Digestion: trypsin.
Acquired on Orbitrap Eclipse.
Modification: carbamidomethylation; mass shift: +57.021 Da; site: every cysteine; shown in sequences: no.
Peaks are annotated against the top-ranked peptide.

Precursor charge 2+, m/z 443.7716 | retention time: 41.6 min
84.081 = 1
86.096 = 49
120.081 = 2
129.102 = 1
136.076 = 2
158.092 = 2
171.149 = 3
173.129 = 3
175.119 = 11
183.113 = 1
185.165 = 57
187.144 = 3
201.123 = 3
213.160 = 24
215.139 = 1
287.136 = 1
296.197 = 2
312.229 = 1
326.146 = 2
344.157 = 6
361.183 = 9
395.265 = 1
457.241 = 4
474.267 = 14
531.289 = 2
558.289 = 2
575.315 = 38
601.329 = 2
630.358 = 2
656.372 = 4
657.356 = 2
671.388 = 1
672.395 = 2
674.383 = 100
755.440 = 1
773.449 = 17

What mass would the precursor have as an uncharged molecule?
By the relation M = (m/z − 1.00728) × 2, M is 885.529 Da.

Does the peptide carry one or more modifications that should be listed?
Modifications to report: none.

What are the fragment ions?
175.119 [y1], 575.315 [y5], 674.383 [y6], 773.449 [y7], 213.160 [b2], 312.229 [b3], 158.092 [y1-NH3], 558.289 [y5-NH3], 656.372 [y6-H2O], 657.356 [y6-NH3], 755.440 [y7-H2O], 185.165 [a2], 173.129 [internal-SL-CO], 183.113 [internal-SL-H2O], 201.123 [internal-SL], 86.096 [imm(L/I)]

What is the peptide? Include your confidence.
LVVEASLR
Confidence: highly likely, 95%

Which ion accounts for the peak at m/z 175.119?
Peak at m/z 175.119, assigned y1: the last residue (R), charge 1+.